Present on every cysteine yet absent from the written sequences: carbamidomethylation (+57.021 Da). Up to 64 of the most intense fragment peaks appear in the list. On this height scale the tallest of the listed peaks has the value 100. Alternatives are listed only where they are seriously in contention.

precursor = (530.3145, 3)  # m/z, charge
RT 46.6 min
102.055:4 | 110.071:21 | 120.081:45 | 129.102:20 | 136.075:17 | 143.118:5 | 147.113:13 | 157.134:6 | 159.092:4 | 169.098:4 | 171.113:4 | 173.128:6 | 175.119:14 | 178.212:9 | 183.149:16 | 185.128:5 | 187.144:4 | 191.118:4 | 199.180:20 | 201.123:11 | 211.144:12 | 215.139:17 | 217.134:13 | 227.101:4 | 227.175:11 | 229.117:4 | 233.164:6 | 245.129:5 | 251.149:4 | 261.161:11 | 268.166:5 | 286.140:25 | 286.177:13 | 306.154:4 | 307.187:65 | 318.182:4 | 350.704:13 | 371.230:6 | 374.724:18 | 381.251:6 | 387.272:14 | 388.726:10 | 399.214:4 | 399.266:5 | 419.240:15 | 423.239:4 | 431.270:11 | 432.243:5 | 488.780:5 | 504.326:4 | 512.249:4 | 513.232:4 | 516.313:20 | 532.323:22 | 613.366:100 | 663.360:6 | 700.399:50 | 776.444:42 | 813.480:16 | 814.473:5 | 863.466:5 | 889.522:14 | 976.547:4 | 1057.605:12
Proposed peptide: LPAHLPFLSPEVLR
Posterior probability: 99%
PTMs: none | Precursor mass error: +5.0 ppm | Share of listed intensity explained: 69% | Cleavages seen: 9 of 13 | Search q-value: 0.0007 | Termini: one end was not made by the enzyme | Residues whose order the peaks leave open: L1-P2, A3-H4, P6-F7, V12-L13
Fragment annotation:
102.055:4 immonium E | 110.071:21 immonium H | 120.081:45 immonium F | 129.102:20 ? | 136.075:17 ? | 143.118:5 ? | 147.113:13 ? | 157.134:6 ? | 159.092:4 ? | 169.098:4 int. PA | 171.113:4 ? | 173.128:6 int. LS-28 | 175.119:14 y1 | 178.212:9 ? | 183.149:16 a2 | 185.128:5 ? | 187.144:4 ? | 191.118:4 ? | 199.180:20 ? | 201.123:11 int. LS | 211.144:12 b2 | 215.139:17 ? | 217.134:13 int. PF-28 | 227.101:4 int. PE | 227.175:11 ? | 229.117:4 int. EV | 233.164:6 int. FL-28 | 245.129:5 int. PF | 251.149:4 int. HL | 261.161:11 int. FL | 268.166:5 ? | 286.140:25 ? | 286.177:13 ? | 306.154:4 int. PAH | 307.187:65 y5^2 | 318.182:4 ? | 350.704:13 y6^2 | 371.230:6 ? | 374.724:18 ? | 381.251:6 ? | 387.272:14 y3 | 388.726:10 b7^2 | 399.214:4 ? | 399.266:5 ? | 419.240:15 b4 | 423.239:4 ? | 431.270:11 ? | 432.243:5 ? | 488.780:5 b9^2 | 504.326:4 a5 | 512.249:4 ? | 513.232:4 ? | 516.313:20 y4 | 532.323:22 b5 | 613.366:100 y5 | 663.360:6 int. PAHLPF | 700.399:50 y6 | 776.444:42 b7 | 813.480:16 y7 | 814.473:5 y7+i | 863.466:5 ? | 889.522:14 b8 | 976.547:4 ? | 1057.605:12 y9

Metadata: Sample details: run type: standard; material: synthetic tryptic peptide pool. The spectra come from Orbitrap Fusion ETD, and fragmentation was by HCD. Sample: chemically synthesised peptides.